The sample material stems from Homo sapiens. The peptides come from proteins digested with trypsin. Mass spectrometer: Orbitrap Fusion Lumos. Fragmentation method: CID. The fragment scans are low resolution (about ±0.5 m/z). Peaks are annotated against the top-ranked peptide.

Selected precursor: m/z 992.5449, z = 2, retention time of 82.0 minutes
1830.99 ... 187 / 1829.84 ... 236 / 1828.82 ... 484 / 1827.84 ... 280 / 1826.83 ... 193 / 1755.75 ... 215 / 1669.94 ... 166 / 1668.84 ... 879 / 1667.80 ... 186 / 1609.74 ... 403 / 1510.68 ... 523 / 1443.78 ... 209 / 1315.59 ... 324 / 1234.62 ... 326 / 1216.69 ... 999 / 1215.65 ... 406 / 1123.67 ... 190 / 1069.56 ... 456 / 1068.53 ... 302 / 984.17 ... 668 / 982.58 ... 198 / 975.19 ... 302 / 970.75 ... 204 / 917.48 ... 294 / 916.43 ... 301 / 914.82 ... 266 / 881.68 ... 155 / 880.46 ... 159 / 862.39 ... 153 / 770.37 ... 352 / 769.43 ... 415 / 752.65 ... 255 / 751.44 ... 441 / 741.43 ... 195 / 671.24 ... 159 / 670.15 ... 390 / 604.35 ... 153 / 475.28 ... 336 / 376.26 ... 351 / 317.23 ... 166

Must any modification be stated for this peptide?
Yes, modified as follows: a TMT 6/10/11-plex tag on the N-terminus and a TMT 6/10/11-plex tag on K13.

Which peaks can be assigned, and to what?
- 376.26: y1
- 475.28: y2
- 604.35: y3
- 751.44: y4
- 880.46: y5
- 1068.53: y7
- 1215.65: y8
- 1667.80: y12
- 317.23: b1
- 670.15: b4
- 769.43: b5
- 916.43: b6
- 862.39: y5-H2O
- 741.43: a5
- 671.24: b4 13C

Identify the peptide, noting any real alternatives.
(+229.16)-SPQQVFSTEFEVK(+229.16) - 0.99

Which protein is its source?
Complement C3 (C3, P01024), residues 213 to 225.

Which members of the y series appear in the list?
y1, y2, y3, y4, y5, y7, y8 and y12.

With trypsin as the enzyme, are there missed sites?
Zero.